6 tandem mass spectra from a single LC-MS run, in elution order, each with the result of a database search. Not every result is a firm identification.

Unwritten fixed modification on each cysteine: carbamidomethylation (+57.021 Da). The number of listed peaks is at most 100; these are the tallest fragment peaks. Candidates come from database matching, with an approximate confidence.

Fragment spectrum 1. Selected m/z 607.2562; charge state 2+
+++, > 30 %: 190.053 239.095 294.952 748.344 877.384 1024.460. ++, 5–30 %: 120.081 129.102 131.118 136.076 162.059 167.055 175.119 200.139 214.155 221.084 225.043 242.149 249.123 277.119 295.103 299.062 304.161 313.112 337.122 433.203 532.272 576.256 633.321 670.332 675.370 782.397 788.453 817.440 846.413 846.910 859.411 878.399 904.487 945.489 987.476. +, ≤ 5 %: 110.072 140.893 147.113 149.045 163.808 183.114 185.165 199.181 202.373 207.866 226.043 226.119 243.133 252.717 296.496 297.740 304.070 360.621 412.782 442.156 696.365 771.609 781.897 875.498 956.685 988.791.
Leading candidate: [Acetyl]-M[Oxidation]FEDTVEER (confidence 99%)
Interpreted peaks: y8+ at 1024.46 | b1+ at 190.05 | y6+ at 748.34 | y7+ at 877.38 | y5+ at 633.32 | immonium F at 120.08 | y1+ at 175.12 | y3+ at 433.20 | int. FE at 277.12 | int. FE-CO at 249.12 | b2+ at 337.12 | a1+ at 162.06 | y2+ at 304.16 | y4+ at 532.27

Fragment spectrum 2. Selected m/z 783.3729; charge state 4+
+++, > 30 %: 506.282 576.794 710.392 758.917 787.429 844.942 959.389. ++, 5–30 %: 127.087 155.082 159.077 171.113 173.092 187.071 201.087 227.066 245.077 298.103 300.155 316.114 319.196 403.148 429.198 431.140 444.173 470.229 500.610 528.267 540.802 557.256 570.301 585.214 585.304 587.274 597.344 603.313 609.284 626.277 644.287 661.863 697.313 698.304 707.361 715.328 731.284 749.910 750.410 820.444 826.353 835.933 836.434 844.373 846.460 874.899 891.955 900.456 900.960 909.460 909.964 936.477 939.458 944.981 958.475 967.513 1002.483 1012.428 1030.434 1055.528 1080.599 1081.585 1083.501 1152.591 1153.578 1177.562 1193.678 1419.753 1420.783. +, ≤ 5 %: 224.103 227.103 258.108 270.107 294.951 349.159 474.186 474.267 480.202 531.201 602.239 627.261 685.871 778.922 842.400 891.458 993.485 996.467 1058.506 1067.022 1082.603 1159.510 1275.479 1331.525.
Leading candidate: [Acetyl]-SKIGEEQSPEDAEDGPPELLFIHGGHTAK (confidence 75%); alternatively SK[Acetyl]IGEEQSPEDAEDGPPELLFIHGGHTAK (confidence 10%)
Localization is not certain.
Interpreted peaks (best match): y14++ at 758.92 | y13++ at 710.39 | y16++ at 844.94 | y15++ at 787.43 | y14+++ at 506.28 | y17++ M+1 at 909.96 | int. GEE at 316.11 | y7+ at 707.36 | y9+ at 967.51 | y6+ at 570.30 | y17++ at 909.46 | y16-NH3++ at 836.43 | y17-NH3++ at 900.96 | int. ED at 245.08 | y16-H2O++ at 835.93 | int. GE at 187.07 | y10+ at 1080.60 | y8+ at 820.44 | int. IGEE at 429.20 | y17-H2O++ at 900.46 | int. AE at 201.09 | y11++ at 597.34 | int. ED-H2O at 227.07 | int. GP-CO at 127.09 | int. IGE at 300.16 | int. GP at 155.08 | int. GEEQ at 444.17 | int. GE-CO at 159.08 | int. GEE-H2O at 298.10 | y10++ at 540.80 | y18++ at 944.98 | y12++ at 661.86 | y14-NH3++ at 750.41 | y3+ at 319.20 | y18-NH3++ at 936.48 | int. DAED at 431.14 | y11+ at 1193.68 | int. IG at 171.11 | y14-H2O++ at 749.91 | int. TA at 173.09 | y15-NH3++ at 778.92 | int. EQ at 258.11 | y19-H2O++ at 993.49 | int. EEQS at 474.19 | int. DGP at 270.11 | y20++ at 1067.02 | y20-NH3++ at 1058.51 | int. PE at 227.10

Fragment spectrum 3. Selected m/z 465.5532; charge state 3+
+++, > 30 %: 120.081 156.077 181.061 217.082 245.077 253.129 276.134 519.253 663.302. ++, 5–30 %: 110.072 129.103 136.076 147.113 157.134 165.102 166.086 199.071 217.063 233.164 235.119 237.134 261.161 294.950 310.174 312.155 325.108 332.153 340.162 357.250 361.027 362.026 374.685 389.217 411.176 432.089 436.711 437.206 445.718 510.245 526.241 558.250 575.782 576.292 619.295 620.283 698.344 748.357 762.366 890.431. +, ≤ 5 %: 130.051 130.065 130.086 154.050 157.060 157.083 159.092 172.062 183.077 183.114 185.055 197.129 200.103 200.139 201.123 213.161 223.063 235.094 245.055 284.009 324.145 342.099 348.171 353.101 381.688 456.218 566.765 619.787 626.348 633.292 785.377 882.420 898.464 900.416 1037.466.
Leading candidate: DEIFQVHWSPH (confidence 99%)
Interpreted peaks: a2+ at 217.08 | b2+ at 245.08 | y8++ at 519.25 | immonium F at 120.08 | y1+ at 156.08 | y2+ at 253.13 | y5+ at 663.30 | int. FQ at 276.13 | y4+ at 526.24 | y7-NH3++ at 437.21 | immonium H at 110.07 | y3+ at 340.16 | y6+ at 762.37 | int. IFQ at 389.22 | y2-H2O+ at 235.12 | y5++ at 332.15 | y7-H2O++ at 436.71 | y8-H2O++ at 510.25 | y7++ at 445.72 | int. IF-CO at 233.16 | int. HWS at 411.18 | y7+ at 890.43 | int. VH at 237.13 | int. IF at 261.16 | b5+ at 633.29 | y6++ at 381.69 | int. HW at 324.15 | immonium W at 159.09

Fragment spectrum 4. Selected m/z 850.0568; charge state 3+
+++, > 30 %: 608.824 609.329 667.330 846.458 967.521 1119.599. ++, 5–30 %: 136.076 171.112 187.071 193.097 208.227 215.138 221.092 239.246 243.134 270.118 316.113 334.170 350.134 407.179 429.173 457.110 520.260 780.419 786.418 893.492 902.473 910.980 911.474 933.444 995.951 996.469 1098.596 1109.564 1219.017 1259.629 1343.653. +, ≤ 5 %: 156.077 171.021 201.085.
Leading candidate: IGEEQSAEDAEDGPPELLFIHGGH with an M+1 precursor (confidence 70%); alternatively IGEEQ[Deamidated]SAEDAEDGPPELLFIHGGH (confidence 20%)
Deamidation and a 13C precursor both add about 1 Da.
Interpreted peaks (best match): y11++ M+1 at 609.33 | y6+ at 667.33 | y10+ at 1119.60 | y11++ at 608.82 | y4+ at 407.18 | y8+ at 893.49 | y7+ at 780.42 | y19++ at 995.95 | b2+ at 171.11 | y3+ at 270.12 | y6++ at 334.17 | y5+ at 520.26 | int. GEE at 316.11 | y1+ at 156.08

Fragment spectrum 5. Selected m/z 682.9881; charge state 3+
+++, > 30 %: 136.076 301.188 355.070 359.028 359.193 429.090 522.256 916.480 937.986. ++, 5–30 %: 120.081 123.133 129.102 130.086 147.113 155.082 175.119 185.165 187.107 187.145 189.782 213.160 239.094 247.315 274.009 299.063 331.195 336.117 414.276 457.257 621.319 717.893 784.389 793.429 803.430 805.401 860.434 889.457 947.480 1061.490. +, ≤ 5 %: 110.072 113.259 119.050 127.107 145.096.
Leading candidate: ATVGYMTVYNYYVYPDK (confidence 90%)
Interpreted peaks: immonium Y at 136.08 | y3+ at 359.19 | y4+ at 522.26 | y6+ at 784.39 | y5+ at 621.32 | y8+ at 1061.49 | y1-H2O+ at 129.10 | y1+ at 147.11 | b8-H2O+ at 805.40 | b2-H2O+ at 155.08 | y1-NH3+ at 130.09 | a2+ at 145.10

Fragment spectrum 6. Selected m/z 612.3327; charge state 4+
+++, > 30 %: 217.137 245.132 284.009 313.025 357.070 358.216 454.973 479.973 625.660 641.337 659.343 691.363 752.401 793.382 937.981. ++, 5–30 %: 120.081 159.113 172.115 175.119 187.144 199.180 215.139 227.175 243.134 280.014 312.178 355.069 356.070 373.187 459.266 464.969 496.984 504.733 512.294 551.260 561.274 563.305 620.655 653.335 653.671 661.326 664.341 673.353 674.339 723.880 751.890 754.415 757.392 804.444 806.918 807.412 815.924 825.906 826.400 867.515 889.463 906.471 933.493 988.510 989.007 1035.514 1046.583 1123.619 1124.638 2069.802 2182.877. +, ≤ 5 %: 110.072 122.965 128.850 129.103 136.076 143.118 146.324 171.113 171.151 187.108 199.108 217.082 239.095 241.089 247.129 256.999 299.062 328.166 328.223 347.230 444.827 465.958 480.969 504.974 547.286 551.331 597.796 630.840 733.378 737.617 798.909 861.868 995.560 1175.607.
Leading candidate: MLILTPFQGQGHGAQLLETVHR (confidence 99%)
Interpreted peaks: a2+ at 217.14 | b2+ at 245.13 | y17+++ at 625.66 | y17++ at 937.98 | y5+ at 641.34 | b3+ at 358.22 | y15++ at 815.92 | int. LI at 227.18 | y15-NH3++ at 807.41 | int. LI-CO at 199.18 | y6+ at 754.42 | y16++ at 889.46 | y14++ at 751.89 | int. LT at 215.14 | y4+ at 512.29 | y1+ at 175.12 | y15-H2O++ at 806.92 | y18++ M+1 at 989.01 | immonium F at 120.08 | y10+ at 1123.62 | y7+ at 867.52 | int. PFQ at 373.19 | y2+ at 312.18 | y18++ at 988.51 | b12-H2O++ at 653.34 | int. LT-CO at 187.14 | int. LE at 243.13 | int. ILT at 328.22 | y8+ at 995.56 | immonium H at 110.07 | y11++ at 630.84 | int. TP-CO at 171.11 | int. TP at 199.11

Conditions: Sample origin: Homo sapiens. Fragment ions were generated by HCD.